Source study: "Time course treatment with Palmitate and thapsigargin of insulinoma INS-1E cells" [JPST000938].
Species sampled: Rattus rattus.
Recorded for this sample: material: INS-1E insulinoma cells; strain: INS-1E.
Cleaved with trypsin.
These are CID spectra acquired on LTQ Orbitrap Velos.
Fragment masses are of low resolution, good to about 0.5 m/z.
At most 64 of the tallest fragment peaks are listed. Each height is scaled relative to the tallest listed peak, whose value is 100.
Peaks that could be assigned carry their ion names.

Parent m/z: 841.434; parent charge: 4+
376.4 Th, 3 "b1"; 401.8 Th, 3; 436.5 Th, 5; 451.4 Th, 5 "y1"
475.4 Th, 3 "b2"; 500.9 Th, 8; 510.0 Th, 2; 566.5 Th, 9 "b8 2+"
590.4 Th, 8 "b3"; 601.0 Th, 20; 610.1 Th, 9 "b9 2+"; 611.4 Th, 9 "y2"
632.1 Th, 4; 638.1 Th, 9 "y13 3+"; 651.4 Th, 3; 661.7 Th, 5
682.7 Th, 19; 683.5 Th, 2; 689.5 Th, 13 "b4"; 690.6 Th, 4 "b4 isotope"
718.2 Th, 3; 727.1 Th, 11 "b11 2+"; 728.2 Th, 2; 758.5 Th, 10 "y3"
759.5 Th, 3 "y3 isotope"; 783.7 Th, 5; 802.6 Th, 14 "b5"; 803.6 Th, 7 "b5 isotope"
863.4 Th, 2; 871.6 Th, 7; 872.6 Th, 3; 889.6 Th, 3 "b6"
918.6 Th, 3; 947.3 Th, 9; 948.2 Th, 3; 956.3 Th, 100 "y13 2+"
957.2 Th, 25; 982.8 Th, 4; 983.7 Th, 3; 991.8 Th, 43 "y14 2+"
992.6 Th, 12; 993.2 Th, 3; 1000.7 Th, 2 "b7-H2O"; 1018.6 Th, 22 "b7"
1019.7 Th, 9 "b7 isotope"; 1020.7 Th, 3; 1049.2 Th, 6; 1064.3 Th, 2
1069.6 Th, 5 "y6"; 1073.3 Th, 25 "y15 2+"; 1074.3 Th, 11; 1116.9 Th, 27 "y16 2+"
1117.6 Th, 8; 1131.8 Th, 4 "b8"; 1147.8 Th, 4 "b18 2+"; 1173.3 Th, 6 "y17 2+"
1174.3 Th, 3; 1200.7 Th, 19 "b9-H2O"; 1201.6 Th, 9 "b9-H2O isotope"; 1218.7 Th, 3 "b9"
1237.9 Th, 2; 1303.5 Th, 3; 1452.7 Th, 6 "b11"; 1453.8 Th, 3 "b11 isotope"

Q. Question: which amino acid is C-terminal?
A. K = lysine.

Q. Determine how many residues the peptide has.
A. Its length is 24 residues.

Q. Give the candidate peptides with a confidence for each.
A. (itraq8)-AVDVLSELSYAPM(ox)TPDHFPTLFC(cam)K(itraq8)
Chance of being right: 99%

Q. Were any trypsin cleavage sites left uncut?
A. No.